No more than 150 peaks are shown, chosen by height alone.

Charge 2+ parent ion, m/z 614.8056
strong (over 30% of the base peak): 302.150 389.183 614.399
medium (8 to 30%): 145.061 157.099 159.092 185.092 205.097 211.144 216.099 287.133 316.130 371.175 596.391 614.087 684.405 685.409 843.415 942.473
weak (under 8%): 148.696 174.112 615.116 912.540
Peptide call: SGAAVC[+57.0215]EFFLK 0.90
Mods: carbamidomethylation on C6
Formula: C56H85N13O16S
Calculated mass: 1227.5958 Da
Bonds covered: 4 of 10
Observed mass: 1227.597 Da
Peak identities: y_6 843.415, y_7 942.473, b_2 145.061, b_3 216.099, b_4 287.133

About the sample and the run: The sample was prepared from Homo sapiens. The enzyme used for digestion was trypsin. Measured on LTQ Orbitrap Elite. These are deconvoluted peaks, so an ion of higher charge, the precursor included, can appear at its 1+ m/z.